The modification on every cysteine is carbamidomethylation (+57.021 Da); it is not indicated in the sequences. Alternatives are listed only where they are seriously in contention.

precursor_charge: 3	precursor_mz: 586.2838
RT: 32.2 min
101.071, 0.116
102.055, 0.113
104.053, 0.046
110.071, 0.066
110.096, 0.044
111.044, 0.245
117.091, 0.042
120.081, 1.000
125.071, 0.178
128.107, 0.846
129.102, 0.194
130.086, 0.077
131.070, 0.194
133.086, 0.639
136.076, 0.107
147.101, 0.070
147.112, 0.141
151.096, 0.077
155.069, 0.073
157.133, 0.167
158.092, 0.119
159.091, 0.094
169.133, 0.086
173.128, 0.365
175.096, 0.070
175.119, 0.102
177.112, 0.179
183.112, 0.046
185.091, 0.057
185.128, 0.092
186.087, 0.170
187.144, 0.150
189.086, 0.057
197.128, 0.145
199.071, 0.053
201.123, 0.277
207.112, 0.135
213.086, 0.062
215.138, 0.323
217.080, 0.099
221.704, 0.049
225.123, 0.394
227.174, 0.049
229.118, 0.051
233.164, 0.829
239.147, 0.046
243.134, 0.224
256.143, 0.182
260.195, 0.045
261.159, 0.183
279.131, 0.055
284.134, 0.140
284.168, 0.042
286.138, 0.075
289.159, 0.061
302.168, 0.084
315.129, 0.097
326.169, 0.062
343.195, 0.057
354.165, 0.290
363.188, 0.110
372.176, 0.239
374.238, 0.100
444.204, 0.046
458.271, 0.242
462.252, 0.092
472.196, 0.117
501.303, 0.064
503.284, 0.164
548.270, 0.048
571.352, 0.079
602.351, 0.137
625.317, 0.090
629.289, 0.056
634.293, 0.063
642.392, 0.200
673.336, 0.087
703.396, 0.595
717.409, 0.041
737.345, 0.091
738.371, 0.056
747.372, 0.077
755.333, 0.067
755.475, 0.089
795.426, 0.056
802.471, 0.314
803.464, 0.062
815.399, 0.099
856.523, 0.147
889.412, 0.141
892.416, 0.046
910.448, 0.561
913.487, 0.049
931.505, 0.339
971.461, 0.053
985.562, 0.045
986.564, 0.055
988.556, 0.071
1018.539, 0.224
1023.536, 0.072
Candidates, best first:
#1 PWPSTADISEGGQFHK (prob. 55%)
#2 something else (prob. 45%)
Marked peaks: 120.081 is imm F, 129.102 is y1-H2O+, 256.143 is a2+, 147.112 is y1+, 889.412 is y8+, 284.134 is b2+, 101.071 is imm Q, 102.055 is imm E, 363.188 is b3-H2O+, 159.091 is imm W, 737.345 is y14++, 673.336 is y6+, 130.086 is y1-NH3+, 755.333 is b7+, 110.071 is imm H, 284.168 is y2+

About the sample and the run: Species sampled: Arabidopsis thaliana. The sample: material: anthers; time: flower stage 12-15; genotype: QQS overexpression (35S:QQS-GFP); extract: anti-GFP immunoprecipitation. The proteins were cleaved with trypsin. Spectra from LTQ, fragmentation method HCD.